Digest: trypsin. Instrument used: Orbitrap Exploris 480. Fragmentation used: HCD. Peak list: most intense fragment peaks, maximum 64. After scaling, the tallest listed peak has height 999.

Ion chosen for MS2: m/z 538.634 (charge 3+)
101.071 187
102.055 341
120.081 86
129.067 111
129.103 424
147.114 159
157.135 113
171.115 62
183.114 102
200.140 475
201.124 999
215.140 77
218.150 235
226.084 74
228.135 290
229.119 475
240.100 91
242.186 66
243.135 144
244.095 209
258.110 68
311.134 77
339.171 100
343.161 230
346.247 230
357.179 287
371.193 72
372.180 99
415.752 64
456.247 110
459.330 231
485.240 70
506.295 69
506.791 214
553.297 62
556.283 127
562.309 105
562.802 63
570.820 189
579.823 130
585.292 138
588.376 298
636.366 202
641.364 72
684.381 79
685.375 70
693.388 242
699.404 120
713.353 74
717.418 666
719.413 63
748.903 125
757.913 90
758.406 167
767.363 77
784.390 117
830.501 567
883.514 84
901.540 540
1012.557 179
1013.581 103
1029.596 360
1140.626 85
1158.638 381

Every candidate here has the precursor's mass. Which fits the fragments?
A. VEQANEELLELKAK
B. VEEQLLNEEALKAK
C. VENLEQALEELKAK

Candidate C, VENLEQALEELKAK. How many b and y ions does each candidate match? 9 for A, 7 for B and 21 for C.

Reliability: 0.99
Marked peaks: imm(Q) 101.07 | imm(E) 102.06 | y1-H2O 129.10 | y1 147.11 | y2-H2O 200.14 | a2 201.12 | internal LE-CO 215.14 | y2 218.15 | internal EN-H2O 226.08 | internal NL 228.14 | b2 229.12 | internal EQ-H2O 240.10 | internal LK 242.19 | internal LE 243.14 | internal EN 244.10 | internal EQ 258.11 | b3 343.16 | y3 346.25 | internal ENL 357.18 | internal LEQ 371.19 | internal LEE 372.18 | y7++ 415.75 | b4 456.25 | y4 459.33 | internal NLEQ 485.24 | y9-H2O++ 506.30 | y9-NH3++ 506.79 | y10-H2O++ 570.82 | y10++ 579.82 | b5 585.29 | y5 588.38 | y11++ 636.37 | y12-H2O++ 684.38 | y12++ 693.39 | y6-H2O 699.40 | b6 713.35 | y6 717.42 | y13-H2O++ 748.90 | y13++ 757.91 | b7-NH3 767.36 | b7 784.39 | y7 830.50 | y8 901.54 | y9 1029.60 | y10-H2O 1140.63 | y10 1158.64